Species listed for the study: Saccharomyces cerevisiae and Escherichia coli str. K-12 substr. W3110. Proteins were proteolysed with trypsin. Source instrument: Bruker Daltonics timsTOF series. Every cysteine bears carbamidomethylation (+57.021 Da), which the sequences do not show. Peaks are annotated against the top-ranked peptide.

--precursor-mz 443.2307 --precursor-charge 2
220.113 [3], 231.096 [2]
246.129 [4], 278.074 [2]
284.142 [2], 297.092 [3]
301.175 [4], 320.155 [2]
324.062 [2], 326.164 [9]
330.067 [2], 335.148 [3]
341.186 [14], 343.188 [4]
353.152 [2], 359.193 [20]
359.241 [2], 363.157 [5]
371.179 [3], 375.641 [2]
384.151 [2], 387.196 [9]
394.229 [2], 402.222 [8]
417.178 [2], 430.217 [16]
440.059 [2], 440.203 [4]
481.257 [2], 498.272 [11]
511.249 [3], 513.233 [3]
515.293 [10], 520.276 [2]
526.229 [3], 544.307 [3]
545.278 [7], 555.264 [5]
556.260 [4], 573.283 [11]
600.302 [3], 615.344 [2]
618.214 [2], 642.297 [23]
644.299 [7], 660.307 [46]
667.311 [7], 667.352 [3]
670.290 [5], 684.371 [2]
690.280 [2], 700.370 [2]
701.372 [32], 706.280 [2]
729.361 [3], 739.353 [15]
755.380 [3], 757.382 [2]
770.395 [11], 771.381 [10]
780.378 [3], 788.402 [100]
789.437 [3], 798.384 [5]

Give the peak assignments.
341.186 y3-H2O
343.188 int WR
359.193 y3
430.217 int SWR
498.272 y4-NH3
515.293 y4
555.264 int WRPD
701.372 y5
739.353 b6
770.395 y6-H2O
771.381 y6-NH3
788.402 y6

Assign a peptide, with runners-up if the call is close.
PSWRPDK
Assignment confidence: very high

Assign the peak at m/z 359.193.
m/z 359.193 = y3; the last 3 residues (PDK), charge 1+.

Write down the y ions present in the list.
y3, y4, y5 and y6.